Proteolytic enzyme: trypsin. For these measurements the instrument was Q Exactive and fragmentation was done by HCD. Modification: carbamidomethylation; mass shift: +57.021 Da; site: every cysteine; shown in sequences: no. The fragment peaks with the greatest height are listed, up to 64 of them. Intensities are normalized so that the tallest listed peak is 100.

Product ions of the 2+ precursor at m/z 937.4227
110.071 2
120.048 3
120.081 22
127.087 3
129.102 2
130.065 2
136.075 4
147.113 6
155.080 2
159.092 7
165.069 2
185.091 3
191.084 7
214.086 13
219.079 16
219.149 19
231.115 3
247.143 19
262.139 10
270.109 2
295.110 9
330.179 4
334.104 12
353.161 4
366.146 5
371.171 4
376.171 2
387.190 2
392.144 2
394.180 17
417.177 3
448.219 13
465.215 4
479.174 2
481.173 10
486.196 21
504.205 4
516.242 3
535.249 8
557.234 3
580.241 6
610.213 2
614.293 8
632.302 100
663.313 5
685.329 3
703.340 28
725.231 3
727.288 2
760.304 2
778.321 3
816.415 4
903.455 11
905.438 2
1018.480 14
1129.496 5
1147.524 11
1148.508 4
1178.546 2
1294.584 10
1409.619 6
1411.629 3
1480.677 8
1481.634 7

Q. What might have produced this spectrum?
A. VFM(ox)ADFEDSLAPSWDK (almost certain, 99%)

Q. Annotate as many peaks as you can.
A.
632.302,y5+
703.340,y6+
120.081,immonium F
486.196,internal PSWD
219.149,a2+
247.143,b2+
394.180,b3+
219.079,internal M(ox)A
1018.480,y9+
448.219,y3+
334.104,internal M(ox)AD
1147.524,y10+
903.455,y8+
1294.584,y11+
262.139,y2+
481.173,internal FM(ox)AD
295.110,internal FM(ox)
614.293,y5-H2O+
535.249,y4+
191.084,internal M(ox)A-CO
159.092,immonium W
580.241,b5+
147.113,y1+
1409.619,y12+
366.146,internal FM(ox)A
663.313,b6-CH4SO+
816.415,y7+
465.215,b4+
353.161,internal PSW-H2O
330.179,b3-CH4SO+
371.171,internal PSW
685.329,y6-H2O+
516.242,b5-CH4SO+
185.091,internal PS
129.102,y1-H2O+
376.171,b3-H2O+
392.144,internal DFE
479.174,internal FEDS

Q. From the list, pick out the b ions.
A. b2, b3, b4 and b5.